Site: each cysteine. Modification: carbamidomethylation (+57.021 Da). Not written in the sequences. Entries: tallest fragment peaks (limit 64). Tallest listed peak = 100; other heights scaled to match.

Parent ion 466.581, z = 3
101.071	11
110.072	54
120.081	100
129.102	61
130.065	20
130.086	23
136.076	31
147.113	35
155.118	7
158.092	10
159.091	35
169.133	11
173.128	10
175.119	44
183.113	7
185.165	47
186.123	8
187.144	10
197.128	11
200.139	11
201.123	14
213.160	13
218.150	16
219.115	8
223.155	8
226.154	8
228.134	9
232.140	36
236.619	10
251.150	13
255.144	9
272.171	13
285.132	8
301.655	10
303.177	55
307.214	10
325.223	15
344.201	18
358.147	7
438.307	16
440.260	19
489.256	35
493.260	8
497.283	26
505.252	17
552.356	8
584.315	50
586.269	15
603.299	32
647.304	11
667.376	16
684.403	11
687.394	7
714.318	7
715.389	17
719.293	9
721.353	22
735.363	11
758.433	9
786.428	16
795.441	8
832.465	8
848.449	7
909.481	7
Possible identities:
1) KPVLNDQNWAGR (prob. 0.99)
Molecular formula: C61H96N20O18; Share of listed intensity explained: 30%; Backbone bonds with an ion: 9 of 11; Organism: Mus musculus; Order not shown by the fragments: K1-P2, N5-D6
Peak annotations:
101.071	11 "immonium Q"
110.072	54 "n/a"
120.081	100 "n/a"
129.102	61 "n/a"
130.065	20 "n/a"
130.086	23 "n/a"
136.076	31 "n/a"
147.113	35 "n/a"
155.118	7 "n/a"
158.092	10 "y1-17"
159.091	35 "immonium W"
169.133	11 "n/a"
173.128	10 "n/a"
175.119	44 "y1"
183.113	7 "n/a"
185.165	47 "n/a"
186.123	8 "n/a"
187.144	10 "n/a"
197.128	11 "n/a"
200.139	11 "n/a"
201.123	14 "n/a"
213.160	13 "n/a"
218.150	16 "n/a"
219.115	8 "n/a"
223.155	8 "n/a"
226.154	8 "b2"
228.134	9 "n/a"
232.140	36 "y2"
236.619	10 "y4-17^2"
251.150	13 "n/a"
255.144	9 "n/a"
272.171	13 "n/a"
285.132	8 "n/a"
301.655	10 "n/a"
303.177	55 "y3"
307.214	10 "b3-18"
325.223	15 "b3"
344.201	18 "n/a"
358.147	7 "n/a"
438.307	16 "b4"
440.260	19 "n/a"
489.256	35 "y4"
493.260	8 "n/a"
497.283	26 "n/a"
505.252	17 "n/a"
552.356	8 "n/a"
584.315	50 "n/a"
586.269	15 "y5-17"
603.299	32 "y5"
647.304	11 "n/a"
667.376	16 "b6"
684.403	11 "n/a"
687.394	7 "n/a"
714.318	7 "n/a"
715.389	17 "n/a"
719.293	9 "n/a"
721.353	22 "n/a"
735.363	11 "n/a"
758.433	9 "n/a"
786.428	16 "n/a"
795.441	8 "b7"
832.465	8 "n/a"
848.449	7 "n/a"
909.481	7 "b8"

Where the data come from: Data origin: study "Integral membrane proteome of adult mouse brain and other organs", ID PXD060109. The sample derives from Mus musculus. Recorded for this sample: genotype: wild type; material: spleen; extract: integral membrane fraction (carbonate-extracted); time: adult. Digest: trypsin.